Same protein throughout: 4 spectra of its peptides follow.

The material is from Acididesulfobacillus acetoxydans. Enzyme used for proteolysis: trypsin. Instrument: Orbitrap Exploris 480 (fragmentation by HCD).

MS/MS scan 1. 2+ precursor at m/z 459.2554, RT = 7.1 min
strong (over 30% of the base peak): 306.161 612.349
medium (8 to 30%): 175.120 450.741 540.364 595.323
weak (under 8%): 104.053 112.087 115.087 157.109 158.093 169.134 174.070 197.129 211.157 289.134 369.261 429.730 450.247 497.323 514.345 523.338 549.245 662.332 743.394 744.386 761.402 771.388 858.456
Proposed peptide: RVIQDMR
Confidence: almost certain, 99%
Assignments: 306.161: y2; 612.349: b5; 595.323: b5-NH3; 450.741: p-NH3(2+); 175.120: y1; 761.402: y6; 662.332: y5; 289.134: y2-NH3; 743.394: b6; 497.323: b4; 158.093: y1-NH3; 157.109: y1-H2O; 104.053: immonium M; 112.087: immonium R-NH3; 369.261: b3; 549.245: y4; 450.247: p-H2O(2+)

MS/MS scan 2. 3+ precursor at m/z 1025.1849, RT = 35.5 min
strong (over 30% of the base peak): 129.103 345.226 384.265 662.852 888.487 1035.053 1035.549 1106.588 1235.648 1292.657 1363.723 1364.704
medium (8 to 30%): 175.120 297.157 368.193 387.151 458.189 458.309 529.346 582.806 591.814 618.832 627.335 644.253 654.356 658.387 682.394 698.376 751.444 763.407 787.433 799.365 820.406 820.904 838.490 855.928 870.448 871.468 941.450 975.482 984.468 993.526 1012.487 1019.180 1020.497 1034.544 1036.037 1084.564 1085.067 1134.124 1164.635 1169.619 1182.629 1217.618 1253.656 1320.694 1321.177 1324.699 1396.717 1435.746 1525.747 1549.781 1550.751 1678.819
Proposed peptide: KLAAPAQASGESAAAAEDAAGEAFTEEALGLR
Confidence: almost certain, 99%
Assignments: 1035.549: y9; 1292.657: y12; 1106.588: y10; 888.487: y8; 345.226: y3; 384.265: b4; 662.852: b15(2+); 1235.648: y11; 627.335: b14(2+); 698.376: b16(2+); 1324.699: b15; 1253.656: b14; 175.120: y1; 787.433: y7; 855.928: b19(2+); 820.904: b18(2+) iso1; 658.387: y6; 529.346: y5; 1182.629: b13; 820.406: b18(2+); 387.151: internal AAED; 751.444: b8; 1549.781: y15; 458.309: y4; 591.814: b13(2+); 582.806: b13-H2O(2+); 838.490: b9; 871.468: y8-NH3; 984.468: b22(2+); 368.193: internal APAQ; 297.157: internal PAQ; 1678.819: y16; 1217.618: y11-H2O; 975.482: b22-H2O(2+); 618.832: b14-NH3(2+); 1019.180: p-H2O(3+)

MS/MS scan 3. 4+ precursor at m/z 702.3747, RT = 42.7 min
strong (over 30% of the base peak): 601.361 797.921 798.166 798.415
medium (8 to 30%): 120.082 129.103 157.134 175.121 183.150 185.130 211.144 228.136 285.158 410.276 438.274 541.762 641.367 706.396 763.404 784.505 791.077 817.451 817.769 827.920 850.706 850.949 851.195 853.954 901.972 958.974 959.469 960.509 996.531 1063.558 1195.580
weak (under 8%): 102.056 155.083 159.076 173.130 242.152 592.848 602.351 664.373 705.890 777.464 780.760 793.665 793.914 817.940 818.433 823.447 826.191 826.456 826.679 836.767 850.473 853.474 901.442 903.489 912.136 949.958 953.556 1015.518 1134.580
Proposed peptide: GPIGIPELIDFEDESLETYGKSKLR
Confidence: almost certain, 99%
Assignments: 959.469: y16(2+) iso1; 120.082: immonium F; 763.404: y13(2+); 958.974: y16(2+); 827.920: y14(2+); 175.121: y1; 438.274: b5; 641.367: y11(2+); 706.396: y12(2+) iso1; 1015.518: y17(2+); 102.056: immonium E; 664.373: b7; 705.890: y12(2+); 155.083: b2; 777.464: b8

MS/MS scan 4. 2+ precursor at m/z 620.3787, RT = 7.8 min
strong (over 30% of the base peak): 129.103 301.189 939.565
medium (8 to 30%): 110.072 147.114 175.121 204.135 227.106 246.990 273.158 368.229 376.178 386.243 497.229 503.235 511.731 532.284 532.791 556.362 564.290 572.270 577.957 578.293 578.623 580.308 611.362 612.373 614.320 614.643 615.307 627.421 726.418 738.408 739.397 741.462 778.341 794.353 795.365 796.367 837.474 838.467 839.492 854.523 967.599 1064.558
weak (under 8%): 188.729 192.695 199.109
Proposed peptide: SGKLKLNPTPGK
Confidence: almost certain, 99%
Assignments: 301.189: y3; 129.103: y1-H2O; 939.565: b9; 147.114: y1; 386.243: b4; 967.599: y9; 204.135: y2; 627.421: b6; 273.158: b3; 854.523: y8; 726.418: y7; 741.462: b7; 368.229: b4-H2O

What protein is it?
CoB--CoM heterodisulfide reductase iron-sulfur subunit D (DEACI_0461, A0A8S0WE39).

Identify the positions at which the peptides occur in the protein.
GPIGIPELIDFEDESLETYGKSKLR (244-268), RVIQDMR (304-310), KLAAPAQASGESAAAAEDAAGEAFTEEALGLR (326-357), SGKLKLNPTPGK (562-573).

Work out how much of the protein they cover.
In residues: 76 of 688, or 11%.